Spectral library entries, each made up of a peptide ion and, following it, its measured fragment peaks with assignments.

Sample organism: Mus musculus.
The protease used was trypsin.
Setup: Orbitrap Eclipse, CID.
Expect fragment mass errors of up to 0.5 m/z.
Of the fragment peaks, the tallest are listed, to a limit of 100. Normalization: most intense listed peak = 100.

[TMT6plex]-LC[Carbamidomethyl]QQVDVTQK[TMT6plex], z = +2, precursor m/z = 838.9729
m/z 343.17 | h 2
m/z 345.18 | h 2
m/z 376.26 | h 3 | assignment y1
m/z 503.31 | h 1
m/z 504.35 | h 2 | assignment y2
m/z 527.55 | h 3
m/z 579.21 | h 1
m/z 592.20 | h 1
m/z 601.21 | h 1
m/z 605.28 | h 4 | assignment y3
m/z 623.25 | h 3
m/z 624.16 | h 2
m/z 631.27 | h 3 | assignment b3
m/z 635.77 | h 4
m/z 644.83 | h 1
m/z 658.90 | h 1
m/z 660.20 | h 1
m/z 678.26 | h 1
m/z 679.33 | h 3
m/z 702.86 | h 1
m/z 704.34 | h 12 | assignment y4
m/z 708.76 | h 1
m/z 718.44 | h 2
m/z 719.55 | h 1
m/z 725.11 | h 1
m/z 731.17 | h 1
m/z 733.60 | h 2
m/z 742.86 | h 2
m/z 751.36 | h 1
m/z 753.19 | h 2
m/z 757.11 | h 1
m/z 759.56 | h 7
m/z 761.21 | h 2
m/z 762.88 | h 1
m/z 764.22 | h 1
m/z 769.08 | h 1
m/z 773.80 | h 3
m/z 775.36 | h 2
m/z 782.32 | h 3
m/z 783.31 | h 2
m/z 784.55 | h 2
m/z 785.37 | h 9
m/z 787.21 | h 4
m/z 788.51 | h 3
m/z 790.34 | h 1
m/z 793.25 | h 3
m/z 796.26 | h 1
m/z 797.85 | h 3
m/z 798.62 | h 2
m/z 801.39 | h 1
m/z 803.17 | h 1
m/z 805.50 | h 1
m/z 806.18 | h 3
m/z 806.90 | h 100
m/z 808.80 | h 3
m/z 809.86 | h 2
m/z 811.84 | h 4
m/z 816.83 | h 6
m/z 817.78 | h 7
m/z 818.53 | h 2
m/z 819.34 | h 5 | assignment y5
m/z 820.73 | h 4
m/z 821.46 | h 5
m/z 823.90 | h 5
m/z 827.16 | h 4
m/z 829.43 | h 1
m/z 830.18 | h 21 | assignment precursor-H2O++
m/z 858.35 | h 2 | assignment b5
m/z 861.78 | h 1
m/z 880.45 | h 1
m/z 889.36 | h 1
m/z 890.33 | h 2
m/z 894.35 | h 3
m/z 895.52 | h 3
m/z 908.38 | h 2
m/z 909.32 | h 2
m/z 918.44 | h 4 | assignment y6
m/z 973.49 | h 12 | assignment b6
m/z 1018.54 | h 2
m/z 1046.46 | h 2 | assignment y7
m/z 1053.38 | h 2
m/z 1054.40 | h 2
m/z 1072.55 | h 3 | assignment b7
m/z 1131.27 | h 2
m/z 1173.45 | h 2 | assignment b8
m/z 1174.69 | h 2
m/z 1218.59 | h 1
m/z 1301.47 | h 2 | assignment b9
m/z 1332.59 | h 4
m/z 1334.57 | h 3 | assignment y9
m/z 1383.66 | h 1
m/z 1447.70 | h 3
m/z 1484.69 | h 1
m/z 1501.69 | h 2
m/z 1504.48 | h 1
m/z 1518.65 | h 4
m/z 1519.72 | h 6
m/z 1520.68 | h 3
m/z 1521.66 | h 6
m/z 1522.68 | h 5
Certainty: 99%